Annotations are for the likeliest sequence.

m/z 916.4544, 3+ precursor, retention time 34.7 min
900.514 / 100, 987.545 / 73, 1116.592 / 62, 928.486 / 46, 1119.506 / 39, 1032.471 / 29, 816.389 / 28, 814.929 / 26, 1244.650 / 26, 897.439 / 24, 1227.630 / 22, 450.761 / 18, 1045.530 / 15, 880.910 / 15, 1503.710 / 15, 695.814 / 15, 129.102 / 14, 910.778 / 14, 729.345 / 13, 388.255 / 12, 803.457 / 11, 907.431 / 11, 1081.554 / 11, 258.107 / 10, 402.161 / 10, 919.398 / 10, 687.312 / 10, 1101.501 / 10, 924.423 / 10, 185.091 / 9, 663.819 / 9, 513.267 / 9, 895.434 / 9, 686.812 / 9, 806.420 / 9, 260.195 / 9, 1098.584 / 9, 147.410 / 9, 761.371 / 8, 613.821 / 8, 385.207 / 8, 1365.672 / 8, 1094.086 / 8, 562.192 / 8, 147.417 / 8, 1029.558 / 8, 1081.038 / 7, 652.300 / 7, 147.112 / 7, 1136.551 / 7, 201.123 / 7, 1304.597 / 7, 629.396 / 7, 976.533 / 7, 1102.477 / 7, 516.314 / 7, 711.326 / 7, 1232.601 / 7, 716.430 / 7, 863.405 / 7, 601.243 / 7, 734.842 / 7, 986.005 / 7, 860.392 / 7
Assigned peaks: 147.112 [y1]; 260.195 [y2]; 388.255 [y4]; 516.314 [y5]; 629.396 [y6]; 716.430 [y7]; 803.457 [y8]; 900.514 [y9]; 450.761 [y9 2+]; 987.545 [y10]; 1116.592 [y11]; 1244.650 [y12]; 814.929 [y16 2+]; 1029.558 [y20 2+]; 402.161 [b4]; 562.192 [b5]; 919.398 [b8]; 1032.471 [b9]; 1119.506 [b10]; 652.300 [b12 2+]; 695.814 [b13 2+]; 1503.710 [b14]; 816.389 [b15 2+]; 880.910 [b16 2+]; 924.423 [b17 2+]; 129.102 [y1-H2O]; 1098.584 [y11-H2O]; 1227.630 [y12-NH3]; 613.821 [y12-H2O 2+]; 806.420 [y16-NH3 2+]; 1101.501 [b10-H2O]; 1102.477 [b10-NH3]; 686.812 [b13-H2O 2+]; 910.778 [precursor-NH3 3+]; 185.091 [int SP]; 201.123 [int IS]; 258.107 [int QE]; 385.207 [int ISPS]; 513.267 [int PSSLQ]; 687.312 [b13-H2O 2+ isotope]
Candidate: TGENC(cam)QTKISPSSLQESPSSLQGALK (prob. 99%)
Mods: carbamidomethylation on C5
Intensity explained: 74%
Bonds covered: 19 of 25

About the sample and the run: The sample: run type: standard. Fragmented by HCD. Origin: chemical peptide synthesis.